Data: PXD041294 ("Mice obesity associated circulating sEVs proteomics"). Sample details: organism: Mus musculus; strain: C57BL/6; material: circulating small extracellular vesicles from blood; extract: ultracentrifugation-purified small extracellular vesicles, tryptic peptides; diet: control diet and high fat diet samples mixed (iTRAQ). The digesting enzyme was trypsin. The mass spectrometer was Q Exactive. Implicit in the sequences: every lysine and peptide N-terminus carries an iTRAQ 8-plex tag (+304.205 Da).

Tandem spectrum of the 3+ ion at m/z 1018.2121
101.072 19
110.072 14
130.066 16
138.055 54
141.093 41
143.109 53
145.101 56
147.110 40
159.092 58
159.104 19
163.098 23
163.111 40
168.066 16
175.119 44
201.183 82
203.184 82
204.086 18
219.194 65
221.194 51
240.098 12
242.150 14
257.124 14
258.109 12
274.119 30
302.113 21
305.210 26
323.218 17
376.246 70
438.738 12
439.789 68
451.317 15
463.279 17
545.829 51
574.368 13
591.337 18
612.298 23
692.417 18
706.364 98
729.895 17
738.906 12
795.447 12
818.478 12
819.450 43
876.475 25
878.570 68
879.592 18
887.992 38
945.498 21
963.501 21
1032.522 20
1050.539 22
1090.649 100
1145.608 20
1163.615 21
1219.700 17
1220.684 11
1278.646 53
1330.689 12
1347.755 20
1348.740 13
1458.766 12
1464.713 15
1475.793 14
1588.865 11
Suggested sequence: ASQDIGSSLN[Deamidated]WLQQEPDGTIKR [strong]
Modifications: deamidation on N10
Calculated monoisotopic mass: 3051.6087 Da
Mass error: +1.9 ppm
Share of listed intensity explained: 57%
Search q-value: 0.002
Identified fragments:
101.072 19 immonium Q
110.072 14 unassigned
130.066 16 unassigned
138.055 54 unassigned
141.093 41 unassigned
143.109 53 unassigned
145.101 56 unassigned
147.110 40 unassigned
159.092 58 immonium W
159.104 19 unassigned
163.098 23 unassigned
163.111 40 unassigned
168.066 16 unassigned
175.119 44 y1
201.183 82 unassigned
203.184 82 unassigned
204.086 18 unassigned
219.194 65 unassigned
221.194 51 unassigned
240.098 12 QE-H2O internal
242.150 14 LQ internal
257.124 14 QQ internal
258.109 12 QE internal
274.119 30 N[Deamidated]W-CO internal
302.113 21 N[Deamidated]W internal
305.210 26 tag ion
323.218 17 unassigned
376.246 70 b1
438.738 12 unassigned
439.789 68 y5²⁺
451.317 15 unassigned
463.279 17 b2
545.829 51 y7²⁺
574.368 13 unassigned
591.337 18 b3
612.298 23 unassigned
692.417 18 unassigned
706.364 98 b4
729.895 17 y10-NH3²⁺
738.906 12 unassigned
795.447 12 unassigned
818.478 12 unassigned
819.450 43 b5
876.475 25 b6
878.570 68 y5
879.592 18 unassigned
887.992 38 y12²⁺
945.498 21 y13²⁺
963.501 21 b7
1032.522 20 b8-H2O
1050.539 22 b8
1090.649 100 y7
1145.608 20 b9-H2O
1163.615 21 b9
1219.700 17 y8
1220.684 11 unassigned
1278.646 53 b10
1330.689 12 y21-NH3²⁺
1347.755 20 y9
1348.740 13 unassigned
1458.766 12 y10-NH3
1464.713 15 b11
1475.793 14 y10
1588.865 11 y11